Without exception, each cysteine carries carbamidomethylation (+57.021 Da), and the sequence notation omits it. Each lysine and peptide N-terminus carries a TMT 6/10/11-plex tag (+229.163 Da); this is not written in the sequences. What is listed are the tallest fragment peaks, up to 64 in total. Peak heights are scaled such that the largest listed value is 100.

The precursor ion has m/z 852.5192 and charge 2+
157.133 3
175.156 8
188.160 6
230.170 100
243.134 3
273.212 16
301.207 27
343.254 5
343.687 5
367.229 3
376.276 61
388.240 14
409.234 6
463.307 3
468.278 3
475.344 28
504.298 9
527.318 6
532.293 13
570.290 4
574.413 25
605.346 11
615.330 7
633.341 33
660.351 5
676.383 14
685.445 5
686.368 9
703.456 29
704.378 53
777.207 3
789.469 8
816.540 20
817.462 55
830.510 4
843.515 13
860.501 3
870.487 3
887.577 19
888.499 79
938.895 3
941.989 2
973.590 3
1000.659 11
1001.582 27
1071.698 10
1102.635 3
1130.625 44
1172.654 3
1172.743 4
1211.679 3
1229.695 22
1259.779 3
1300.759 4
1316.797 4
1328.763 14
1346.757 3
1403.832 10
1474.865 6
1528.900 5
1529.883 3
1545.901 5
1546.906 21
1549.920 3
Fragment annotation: 376.28 = y1; 475.34 = y2; 574.41 = y3; 703.46 = y4; 816.54 = y5; 887.58 = y6; 1000.66 = y7; 1071.70 = y8; 1172.74 = y9; 1259.78 = y10; 1316.80 = y11; 1403.83 = y12; 301.21 = b1; 388.24 = b2; 532.29 = b4; 633.34 = b5; 704.38 = b6; 817.46 = b7; 888.50 = b8; 1001.58 = b9; 1130.63 = b10; 1229.70 = b11; 1328.76 = b12; 685.45 = y4-H2O; 615.33 = b5-H2O; 686.37 = b6-H2O; 870.49 = b8-H2O; 1211.68 = b11-H2O; 273.21 = a1; 504.30 = a4; 605.35 = a5; 676.38 = a6; 789.47 = a7; 860.50 = a8; 973.59 = a9; 1102.64 = a10; 843.52 = precursor-H2O 2+; 243.13 = int(IE); 230.17 = cleaved tag
Possible sequences: {"ASGSTALAIEVVK": "confident, 99%"}
Calculated mass: 1703.0235 Da | Precursor mass error: +0.2 ppm | Intensity explained: 87% | Cleavages seen: 12 of 12 | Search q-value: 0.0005 | Protein's organism: Mus musculus | Measured neutral mass: 1703.024 Da

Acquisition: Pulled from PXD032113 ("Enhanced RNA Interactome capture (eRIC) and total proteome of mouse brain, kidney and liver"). The sample analysed here came from Mus musculus. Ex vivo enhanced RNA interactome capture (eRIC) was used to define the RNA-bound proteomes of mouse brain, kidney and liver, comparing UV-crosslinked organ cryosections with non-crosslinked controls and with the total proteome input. Sample details: strain: C57BL/6J; genotype: wild type. The proteins were cleaved with trypsin. The experiment used Orbitrap Fusion Lumos as its mass spectrometer.